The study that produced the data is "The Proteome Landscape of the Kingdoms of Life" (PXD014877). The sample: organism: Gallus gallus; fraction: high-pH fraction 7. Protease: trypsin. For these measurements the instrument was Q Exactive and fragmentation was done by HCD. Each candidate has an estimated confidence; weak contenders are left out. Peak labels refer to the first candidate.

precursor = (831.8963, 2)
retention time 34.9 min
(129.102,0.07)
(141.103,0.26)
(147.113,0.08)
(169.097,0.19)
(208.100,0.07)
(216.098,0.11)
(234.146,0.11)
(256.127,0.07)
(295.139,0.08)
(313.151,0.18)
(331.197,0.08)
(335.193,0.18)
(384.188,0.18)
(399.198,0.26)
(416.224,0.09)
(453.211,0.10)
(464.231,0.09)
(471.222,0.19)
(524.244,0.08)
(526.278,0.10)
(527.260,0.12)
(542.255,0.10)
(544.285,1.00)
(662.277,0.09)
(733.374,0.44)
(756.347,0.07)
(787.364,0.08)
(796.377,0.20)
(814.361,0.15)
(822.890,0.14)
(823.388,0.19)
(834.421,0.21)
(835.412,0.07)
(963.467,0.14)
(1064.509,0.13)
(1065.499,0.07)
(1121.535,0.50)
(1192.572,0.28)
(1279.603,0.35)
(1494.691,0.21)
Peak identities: 147.113: y1, 234.146: y2, 335.193: y3, 464.231: y4, 733.374: y7, 834.421: y8, 963.467: y9, 1064.509: y10, 1121.535: y11, 1192.572: y12, 1279.603: y13, 1494.691: y15, 796.377: y16^2, 169.097: b2, 256.127: b3, 384.188: b4, 471.222: b5, 542.255: b6, 129.102: y1-18, 787.364: y16-18^2, 453.211: b5-18, 524.244: b6-18, 141.103: a2, 822.890: prec-18^2, 823.388: prec-17^2, 216.098: SQ internal, 295.139: PSQ-18 internal, 313.151: PSQ internal
Shortlist:
- APSQSAGTETPTAETSK (confidence 0.99)
Modifications: none
Chemical formula: C67H111N19O30
Precursor error: +2.2 ppm
Intensity explained: 70%
Source protein: Family with sequence similarity 114 member A2 (FAM114A2, A0A8V0YB38)
Species: Gallus gallus
Residues the ladder does not order: P11-A13